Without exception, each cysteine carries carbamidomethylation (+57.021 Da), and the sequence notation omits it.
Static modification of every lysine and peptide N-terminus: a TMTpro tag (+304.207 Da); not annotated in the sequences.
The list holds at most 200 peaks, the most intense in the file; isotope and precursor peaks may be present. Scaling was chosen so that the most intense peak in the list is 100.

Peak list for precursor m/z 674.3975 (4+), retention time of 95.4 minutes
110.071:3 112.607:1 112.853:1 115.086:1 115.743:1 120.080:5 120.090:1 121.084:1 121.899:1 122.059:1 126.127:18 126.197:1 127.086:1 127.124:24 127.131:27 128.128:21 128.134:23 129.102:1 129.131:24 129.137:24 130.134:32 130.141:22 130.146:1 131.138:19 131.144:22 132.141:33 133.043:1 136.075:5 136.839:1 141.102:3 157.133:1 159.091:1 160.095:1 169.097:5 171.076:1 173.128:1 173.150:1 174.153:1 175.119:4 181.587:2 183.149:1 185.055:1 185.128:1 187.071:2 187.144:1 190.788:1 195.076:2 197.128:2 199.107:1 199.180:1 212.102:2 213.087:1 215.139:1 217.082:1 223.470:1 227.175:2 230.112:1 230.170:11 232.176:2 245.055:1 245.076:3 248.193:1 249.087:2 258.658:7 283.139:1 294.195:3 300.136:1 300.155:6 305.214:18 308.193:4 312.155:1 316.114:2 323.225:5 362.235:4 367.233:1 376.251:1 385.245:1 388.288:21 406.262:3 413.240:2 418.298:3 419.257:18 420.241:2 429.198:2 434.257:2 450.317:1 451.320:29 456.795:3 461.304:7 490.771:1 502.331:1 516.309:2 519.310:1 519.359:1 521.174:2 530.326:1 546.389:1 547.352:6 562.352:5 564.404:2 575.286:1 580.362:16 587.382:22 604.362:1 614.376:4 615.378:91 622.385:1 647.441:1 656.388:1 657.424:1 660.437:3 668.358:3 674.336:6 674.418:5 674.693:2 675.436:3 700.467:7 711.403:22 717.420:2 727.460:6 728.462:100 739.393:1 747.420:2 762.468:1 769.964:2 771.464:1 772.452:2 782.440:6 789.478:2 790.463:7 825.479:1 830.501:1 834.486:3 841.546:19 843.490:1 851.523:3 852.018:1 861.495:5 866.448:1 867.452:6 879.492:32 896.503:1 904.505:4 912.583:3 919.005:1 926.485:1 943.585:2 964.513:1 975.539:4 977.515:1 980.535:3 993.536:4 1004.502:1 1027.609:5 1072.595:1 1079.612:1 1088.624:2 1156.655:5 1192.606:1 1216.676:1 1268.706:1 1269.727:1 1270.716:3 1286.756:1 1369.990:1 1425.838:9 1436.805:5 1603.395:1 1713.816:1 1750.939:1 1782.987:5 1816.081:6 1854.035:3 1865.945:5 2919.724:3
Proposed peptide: GGPVILADEIKNPAMEK
Reliability: 99%
Modifications: only the fixed ones
Formula: C102[13C]21H207N23[15N]6O34S
Mass error: +0.1 ppm
Explained intensity: 78%
Backbone bonds with an ion: 16 of 16
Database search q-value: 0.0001
Source protein: Arfaptin-1 (Arfip1, G5E8V9)
Species: Mus musculus
Residues the ladder does not order: none
Peak assignments: 126.127 [reporter ion]; 127.124 [reporter ion]; 127.131 [reporter ion]; 128.128 [reporter ion]; 128.134 [reporter ion]; 129.131 [reporter ion]; 129.137 [reporter ion]; 130.134 [reporter ion]; 130.141 [reporter ion]; 130.146 [reporter ion]; 131.138 [reporter ion]; 131.144 [reporter ion]; 132.141 [reporter ion]; 141.102 [internal-PA-CO]; 157.133 [internal-LA-CO]; 169.097 [internal-PA]; 185.128 [internal-LA]; 187.071 [internal-AD]; 197.128 [internal-PV]; 199.180 [internal-IL-CO]; 212.102 [internal-NP]; 217.082 [internal-DE-CO]; 227.175 [internal-IL]; 245.076 [internal-DE]; 283.139 [internal-NPA]; 300.136 [internal-PAM]; 300.155 [internal-LAD]; 305.214 [cleaved tag]; 316.114 [internal-ADE]; 362.235 [b1]; 367.233 [internal-GPVI]; 413.240 [internal-ILAD]; 419.257 [b2]; 429.198 [internal-LADE]; 451.320 [y1]; 516.309 [b3]; 519.359 [internal-KN-CO]; 546.389 [internal-IK]; 547.352 [internal-KN]; 562.352 [y2-H2O]; 580.362 [y2]; 587.382 [a4]; 615.378 [b4]; 657.424 [internal-EIK-H2O]; 660.437 [internal-IKN]; 675.436 [internal-EIK]; 700.467 [a5]; 711.403 [y3]; 728.462 [b5]; 769.964 [y8++]; 782.440 [y4]; 789.478 [internal-EIKN]; 790.463 [internal-DEIK]; 825.479 [y9-H2O++]; 834.486 [y9++]; 841.546 [b6]; 851.523 [b11++]; 852.018 [b11++ M+1]; 879.492 [y5]; 912.583 [b7]; 919.005 [y11-NH3++]; 993.536 [y6]; 1027.609 [b8]; 1156.655 [b9]; 1269.727 [b10]; 1425.838 [y7]; 1782.987 [y10]; 1816.081 [b12]; 1854.035 [y11]

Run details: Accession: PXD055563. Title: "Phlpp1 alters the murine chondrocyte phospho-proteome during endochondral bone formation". The sample was obtained from Mus musculus. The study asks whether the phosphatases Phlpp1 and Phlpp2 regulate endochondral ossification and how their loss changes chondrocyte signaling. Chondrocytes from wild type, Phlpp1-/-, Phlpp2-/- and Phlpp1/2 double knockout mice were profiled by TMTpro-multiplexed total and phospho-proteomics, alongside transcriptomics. Experimental condition: material: chondrocytes; extract: total protein (unenriched); fraction: 08. Digested with trypsin. The peptides were measured on Orbitrap Fusion Lumos.